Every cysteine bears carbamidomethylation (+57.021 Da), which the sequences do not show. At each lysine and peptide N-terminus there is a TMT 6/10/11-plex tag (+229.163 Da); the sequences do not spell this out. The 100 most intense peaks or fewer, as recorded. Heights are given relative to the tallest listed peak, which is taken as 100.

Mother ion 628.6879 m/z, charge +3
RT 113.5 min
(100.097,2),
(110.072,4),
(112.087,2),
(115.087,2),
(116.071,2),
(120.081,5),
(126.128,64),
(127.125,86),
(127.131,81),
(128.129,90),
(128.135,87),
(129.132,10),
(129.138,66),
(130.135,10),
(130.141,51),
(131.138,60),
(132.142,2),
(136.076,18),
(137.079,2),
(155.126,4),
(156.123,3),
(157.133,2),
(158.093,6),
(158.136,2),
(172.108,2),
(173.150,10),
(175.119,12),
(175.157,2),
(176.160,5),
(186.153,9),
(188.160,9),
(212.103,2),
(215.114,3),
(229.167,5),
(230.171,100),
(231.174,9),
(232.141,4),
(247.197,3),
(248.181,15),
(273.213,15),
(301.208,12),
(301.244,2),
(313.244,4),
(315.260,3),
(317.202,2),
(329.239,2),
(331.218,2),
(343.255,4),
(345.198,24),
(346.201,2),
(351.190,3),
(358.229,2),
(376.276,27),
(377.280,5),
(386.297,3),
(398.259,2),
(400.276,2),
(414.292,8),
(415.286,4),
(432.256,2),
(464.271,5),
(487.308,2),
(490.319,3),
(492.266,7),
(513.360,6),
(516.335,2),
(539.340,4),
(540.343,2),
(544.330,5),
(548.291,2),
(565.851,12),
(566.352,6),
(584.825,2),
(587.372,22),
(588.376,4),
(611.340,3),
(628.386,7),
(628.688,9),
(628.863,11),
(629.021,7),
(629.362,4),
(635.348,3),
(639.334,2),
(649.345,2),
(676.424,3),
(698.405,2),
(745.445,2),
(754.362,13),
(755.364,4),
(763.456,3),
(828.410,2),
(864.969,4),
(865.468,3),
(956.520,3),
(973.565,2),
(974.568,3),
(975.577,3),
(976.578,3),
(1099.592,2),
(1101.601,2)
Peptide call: DFFN(deam)GKEPNK
Estimated probability: 99%
Alternative assignments: none found
Modified residues: deamidation on N4
Error: +1.1 ppm
Share of listed intensity explained: 77%
Cleavages seen: 8 of 9
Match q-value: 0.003
Residues the ladder does not order: G5-K6
What each peak is: 376.276 y1, 490.319 y2, 587.372 y3, 565.851 y6++, 345.198 b1, 492.266 b2, 639.334 b3, 754.362 b4, 584.825 b6++, 649.345 b7++, 698.405 y4-H2O, 317.202 a1, 464.271 a2, 611.340 a3, 628.688 p+++, 544.330 internal-GKE, 120.081 imm(F), 230.171 whole tag, 126.128 reporter, 127.125 reporter, 127.131 reporter, 128.129 reporter, 128.135 reporter, 129.132 reporter, 129.138 reporter, 130.135 reporter, 130.141 reporter, 131.138 reporter, 132.142 reporter isotope, 231.174 whole tag isotope, 346.201 b1 isotope, 377.280 y1 isotope, 566.352 y6++ isotope, 588.376 y3 isotope, 629.021 p+++ isotope, 629.362 p+++ 2nd isotope, 755.364 b4 isotope

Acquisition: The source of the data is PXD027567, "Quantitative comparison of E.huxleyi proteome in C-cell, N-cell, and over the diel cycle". Taxonomy: Emiliania huxleyi. Quantitative TMT proteomics of whole-cell Emiliania huxleyi proteome over a 24 hour light/dark cycle, and comparing calcifying C-cells with non-calcifying N-cells. The design samples time points across the diel cycle. Enzyme used for proteolysis: trypsin. Acquisition: HCD on Q Exactive HF.